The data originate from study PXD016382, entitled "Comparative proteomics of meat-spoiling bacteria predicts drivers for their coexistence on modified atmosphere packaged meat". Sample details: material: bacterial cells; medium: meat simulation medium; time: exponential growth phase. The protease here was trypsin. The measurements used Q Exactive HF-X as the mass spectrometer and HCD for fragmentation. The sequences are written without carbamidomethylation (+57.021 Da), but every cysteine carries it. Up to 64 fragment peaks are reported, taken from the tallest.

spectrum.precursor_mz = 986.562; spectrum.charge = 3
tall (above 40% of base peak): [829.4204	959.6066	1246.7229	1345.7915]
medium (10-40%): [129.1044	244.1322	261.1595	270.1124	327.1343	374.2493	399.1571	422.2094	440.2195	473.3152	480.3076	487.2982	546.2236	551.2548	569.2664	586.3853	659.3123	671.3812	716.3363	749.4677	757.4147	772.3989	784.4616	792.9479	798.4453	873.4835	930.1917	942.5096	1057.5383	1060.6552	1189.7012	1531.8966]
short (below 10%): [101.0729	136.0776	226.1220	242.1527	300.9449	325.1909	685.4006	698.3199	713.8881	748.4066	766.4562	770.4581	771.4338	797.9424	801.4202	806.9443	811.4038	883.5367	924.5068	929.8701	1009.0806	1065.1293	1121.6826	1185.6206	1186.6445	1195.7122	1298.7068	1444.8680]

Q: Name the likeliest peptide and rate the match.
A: LGPGDEFIIDKLQSVVGETPIYLVINK
Confidence: high

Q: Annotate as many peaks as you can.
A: 101.0729 (Q immonium), 129.1044 (y1-H2O), 136.0776 (Y immonium), 242.1527 (internal-LQ), 244.1322 (y2-NH3), 261.1595 (y2), 270.1124 (internal-PGD), 325.1909 (b4), 327.1343 (internal-GPGD), 374.2493 (y3), 399.1571 (internal-PGDE), 422.2094 (b5-H2O), 440.2195 (b5), 473.3152 (y4), 480.3076 (y8 2+), 487.2982 (internal-PIYL), 546.2236 (internal-PGDEF), 551.2548 (b6-H2O), 569.2664 (b6), 659.3123 (internal-PGDEFI), 698.3199 (b7-H2O), 713.8881 (b13 2+), 716.3363 (b7), 748.4066 (b14-H2O 2+), 749.4677 (y6), 757.4147 (b14 2+), 766.4562 (y14 2+), 797.9424 (b15-H2O 2+), 798.4453 (b15-H2O 2+ M+1), 801.4202 (a8), 806.9443 (b15 2+), 811.4038 (b8-H2O), 829.4204 (b8), 942.5096 (b9), 959.6066 (y8), 1057.5383 (b10), 1060.6552 (y9), 1065.1293 (y19 2+), 1121.6826 (y20 2+), 1186.6445 (b22 2+), 1189.7012 (y10), 1246.7229 (y11), 1298.7068 (b12), 1345.7915 (y12), 1444.8680 (y13), 1531.8966 (y14)

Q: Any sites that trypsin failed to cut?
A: Cleavage did not occur after K11; the total is 1.

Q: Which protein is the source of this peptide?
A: GTPase Era (era, A0A2X0PX26, Brochothrix thermosphacta), residues 101 to 127.

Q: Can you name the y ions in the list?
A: y2, y3, y4, y6, y8, y9, y10, y11, y12, y13, y14, y19 and y20.

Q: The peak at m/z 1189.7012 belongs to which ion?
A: Assignment for m/z 1189.7012: y10, i.e. the last 10 residues (ETPIYLVINK), charge 1+.